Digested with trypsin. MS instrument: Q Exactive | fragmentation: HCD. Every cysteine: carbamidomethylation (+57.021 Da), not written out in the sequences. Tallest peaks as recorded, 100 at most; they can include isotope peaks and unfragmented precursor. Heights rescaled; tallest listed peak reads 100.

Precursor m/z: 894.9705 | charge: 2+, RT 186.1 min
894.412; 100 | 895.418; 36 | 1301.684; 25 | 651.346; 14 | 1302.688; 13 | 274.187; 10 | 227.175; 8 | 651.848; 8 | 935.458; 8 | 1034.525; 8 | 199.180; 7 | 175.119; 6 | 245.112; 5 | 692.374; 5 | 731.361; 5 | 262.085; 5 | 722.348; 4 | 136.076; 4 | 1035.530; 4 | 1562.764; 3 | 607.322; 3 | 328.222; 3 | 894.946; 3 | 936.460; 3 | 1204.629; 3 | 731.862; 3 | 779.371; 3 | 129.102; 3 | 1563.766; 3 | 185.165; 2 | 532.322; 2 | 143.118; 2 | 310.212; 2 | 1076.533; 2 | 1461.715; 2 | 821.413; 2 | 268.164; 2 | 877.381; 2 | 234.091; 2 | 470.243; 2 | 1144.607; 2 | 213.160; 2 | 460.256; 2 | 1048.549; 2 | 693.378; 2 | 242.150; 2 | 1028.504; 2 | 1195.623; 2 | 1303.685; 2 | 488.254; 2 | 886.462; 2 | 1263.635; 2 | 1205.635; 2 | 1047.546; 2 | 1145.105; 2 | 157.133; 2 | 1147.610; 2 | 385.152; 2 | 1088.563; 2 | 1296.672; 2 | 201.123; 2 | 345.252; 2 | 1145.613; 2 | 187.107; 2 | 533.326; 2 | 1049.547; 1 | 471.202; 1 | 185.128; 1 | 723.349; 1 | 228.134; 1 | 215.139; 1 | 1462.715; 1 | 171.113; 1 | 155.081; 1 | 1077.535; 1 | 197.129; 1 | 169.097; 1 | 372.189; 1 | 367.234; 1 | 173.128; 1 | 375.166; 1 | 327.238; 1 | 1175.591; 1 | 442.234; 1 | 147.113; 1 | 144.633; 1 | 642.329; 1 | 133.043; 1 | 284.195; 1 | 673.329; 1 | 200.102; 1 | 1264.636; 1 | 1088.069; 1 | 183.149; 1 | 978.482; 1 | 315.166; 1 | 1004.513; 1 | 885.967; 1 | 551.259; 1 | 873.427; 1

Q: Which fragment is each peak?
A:
ion	m/z
y1 +R	175.119
y2 +V	274.187
y4 +AD	460.256
y5 +F	607.322
y6 +D	722.348
y7 +V	821.413
y8 +N	935.458
y9 +V	1034.525
y10 +L	1147.610
y11 +G	1204.629
y12 +P	1301.684
y12 2+	651.346
y13 +C	1461.715
y13 2+	731.361
y14 +T	1562.764
b2 +II	227.175
b3 +T	328.222
b4 +C	488.254
b6 +PG	642.329
y3-NH3	372.189
b3-H2O	310.212
b4-H2O	470.243
a2	199.180
parent-H2O 2+	885.967
parent-NH3 2+	886.462
internal GL-CO	143.118
internal PG	155.081
internal GL	171.113
internal LV-CO	185.165
internal IT-H2O	197.129
internal LV	213.160
internal IT	215.139
internal TC-CO	234.091
internal TC	262.085
internal PGL	268.164
internal PGLV	367.234
Imm-C(cam)	133.043
y12 2+ 13C	651.848
y6 13C	723.349
y13 2+ 13C	731.862
y8 13C	936.460
y9 13C	1035.530
y11 13C	1205.635
y12 13C	1302.688
y12 13C2	1303.685
y13 13C	1462.715
y14 13C	1563.766

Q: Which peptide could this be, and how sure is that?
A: IITCPGLVNVDFADVR
Confidence in the match: 99%

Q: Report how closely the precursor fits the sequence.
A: Since the calculated m/z is 894.9693, the error works out to +1.4 ppm.

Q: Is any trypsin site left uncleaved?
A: None.

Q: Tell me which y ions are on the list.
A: y1, y2, y4, y5, y6, y7, y8, y9, y10, y11, y12, y13 and y14.